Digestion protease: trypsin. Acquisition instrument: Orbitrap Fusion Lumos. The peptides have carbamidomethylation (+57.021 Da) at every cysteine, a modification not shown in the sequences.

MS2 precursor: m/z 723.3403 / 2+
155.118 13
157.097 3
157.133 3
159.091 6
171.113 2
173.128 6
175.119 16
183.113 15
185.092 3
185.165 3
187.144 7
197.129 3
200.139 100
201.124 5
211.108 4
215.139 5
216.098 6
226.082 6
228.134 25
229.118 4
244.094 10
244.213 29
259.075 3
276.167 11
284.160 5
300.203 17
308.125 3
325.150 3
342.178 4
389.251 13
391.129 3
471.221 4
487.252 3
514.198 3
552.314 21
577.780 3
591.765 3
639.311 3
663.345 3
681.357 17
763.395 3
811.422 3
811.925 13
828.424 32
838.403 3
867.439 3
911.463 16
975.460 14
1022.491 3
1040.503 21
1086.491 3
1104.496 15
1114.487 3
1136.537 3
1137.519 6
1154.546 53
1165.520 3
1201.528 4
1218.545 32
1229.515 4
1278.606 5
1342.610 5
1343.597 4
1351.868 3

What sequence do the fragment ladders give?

Precursor at m/z 723.3403 and 2+, hence neutral mass 1444.666 Da.

y ladder, read from the C-terminal end, beginning with water plus a proton (19.018):
y1 175.119: +156.101 = R
y2 276.167: +101.048 = T
y3 389.251: +113.084 = L/I
y4 552.314: +163.063 = Y
y5 681.357: +129.043 = E
y6 828.424: +147.067 = F
y7 975.460: +147.036 = M(+15.99)
y8 1104.496: +129.036 = E
y9 1218.545: +114.049 = N
Delta mass, final y ion to intact peptide (MH+): 227.13 = perhaps A + R, or L/I + N, or Q + V (order unknown)

The b-ion series, read from the N-terminus, with a start of 1.007 (one proton):
b2 228.134: +227.127 = perhaps A + R, or L/I + N, or Q + V (order unknown)
b3 342.178: +114.044 = N
b4 471.221: +129.043 = E

Together the steps give {227.127}NEM[Oxidation]FEYLTR, with each open stretch written as its mass. Leu and Ile weigh the same, so both are written L.

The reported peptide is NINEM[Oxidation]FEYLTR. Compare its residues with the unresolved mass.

NI weighs 227.127, for the gap of 227.127.
Total: 1444.666 Da calculated, 1444.666 Da from the precursor.

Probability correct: 99%
Peak annotations:
| m/z | ion |
|---|---|
| 200.139 | a2 |
| 1154.546 | y9-CH4SO |
| 1218.545 | y9 |
| 828.424 | y6 |
| 228.134 | b2 |
| 552.314 | y4 |
| 1040.503 | y8-CH4SO |
| 681.357 | y5 |
| 175.119 | y1 |
| 911.463 | y7-CH4SO |
| 1104.496 | y8 |
| 975.460 | y7 |
| 389.251 | y3 |
| 276.167 | y2 |
| 244.094 | NE internal |
| 187.144 | LT-CO internal |
| 216.098 | NE-CO internal |
| 226.082 | NE-H2O internal |
| 215.139 | LT internal |
| 211.108 | b2-NH3 |
| 471.221 | b4 |
| 342.178 | b3 |
| 1201.528 | y9-NH3 |
| 391.129 | NEM[Oxidation] internal |
| 325.150 | b3-NH3 |
| 197.129 | LT-H2O internal |
| 1086.491 | y8-H2O |
| 663.345 | y5-H2O |